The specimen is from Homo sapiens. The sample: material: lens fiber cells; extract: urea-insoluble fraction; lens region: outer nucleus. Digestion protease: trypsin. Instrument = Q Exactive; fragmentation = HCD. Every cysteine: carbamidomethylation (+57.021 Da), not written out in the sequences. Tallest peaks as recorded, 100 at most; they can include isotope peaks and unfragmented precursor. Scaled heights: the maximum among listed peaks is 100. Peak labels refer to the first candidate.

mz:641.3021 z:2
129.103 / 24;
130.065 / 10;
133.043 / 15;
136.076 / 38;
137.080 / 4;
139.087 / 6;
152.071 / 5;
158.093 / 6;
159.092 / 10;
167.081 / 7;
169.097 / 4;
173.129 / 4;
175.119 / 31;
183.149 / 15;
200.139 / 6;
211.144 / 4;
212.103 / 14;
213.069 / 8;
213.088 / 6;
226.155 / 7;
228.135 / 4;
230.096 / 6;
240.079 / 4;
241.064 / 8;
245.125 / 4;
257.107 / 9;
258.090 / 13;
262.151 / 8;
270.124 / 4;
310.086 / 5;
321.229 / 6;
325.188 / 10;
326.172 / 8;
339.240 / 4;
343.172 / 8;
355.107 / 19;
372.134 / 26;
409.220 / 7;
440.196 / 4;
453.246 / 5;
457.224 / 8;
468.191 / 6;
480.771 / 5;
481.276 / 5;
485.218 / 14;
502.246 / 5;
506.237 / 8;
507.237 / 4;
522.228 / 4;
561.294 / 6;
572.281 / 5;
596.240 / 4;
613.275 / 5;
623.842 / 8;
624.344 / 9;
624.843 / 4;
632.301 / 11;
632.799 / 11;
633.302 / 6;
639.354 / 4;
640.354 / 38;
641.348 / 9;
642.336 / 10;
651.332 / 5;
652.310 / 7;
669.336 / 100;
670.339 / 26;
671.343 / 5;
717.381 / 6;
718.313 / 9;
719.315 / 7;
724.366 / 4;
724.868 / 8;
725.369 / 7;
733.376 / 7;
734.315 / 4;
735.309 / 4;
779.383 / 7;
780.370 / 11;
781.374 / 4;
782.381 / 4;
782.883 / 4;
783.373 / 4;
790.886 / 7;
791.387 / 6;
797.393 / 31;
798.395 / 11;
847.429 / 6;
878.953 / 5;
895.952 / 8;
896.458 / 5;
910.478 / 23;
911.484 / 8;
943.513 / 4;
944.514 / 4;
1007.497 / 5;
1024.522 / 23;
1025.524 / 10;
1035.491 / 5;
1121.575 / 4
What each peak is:
175.119	y1 +R
262.151	y2 +S
409.220	y3 +F
572.281	y4 +Y
669.336	y5 +P
797.393	y6 +Q
910.478	y7 +L
1024.522	y8 +N
1121.575	y9 +P
561.294	y9^2
258.090	b2 +CP
372.134	b3 +N
485.218	b4 +L
613.275	b5 +Q
158.093	y1-NH3
245.125	y2-NH3
652.310	y5-NH3
779.383	y6-H2O
780.370	y6-NH3
1007.497	y8-NH3
240.079	b2-H2O
355.107	b3-NH3
468.191	b4-NH3
133.043	a1
230.096	a2
457.224	a4
632.301	precursor-H2O^2
632.799	precursor-NH3^2
200.139	int NL-CO
212.103	int PN
228.135	int NL
325.188	int PNL
453.246	int PNLQ
136.076	Y immonium
137.080	Y immonium M+1
633.302	precursor-NH3^2 M+1
670.339	y5 M+1
671.343	y5 M+2
781.374	y6-NH3 M+1
798.395	y6 M+1
911.484	y7 M+1
1025.524	y8 M+1
Match: CPNLQPYFSR, probability 99%
Chemical formula: C57H84N16O16S
Calculated mass: 1280.5972 Da
Precursor error: -5.9 ppm
Backbone bonds with an ion: 9 of 9
Neutral mass: 1280.590 Da
Cleavage: one end was not made by the enzyme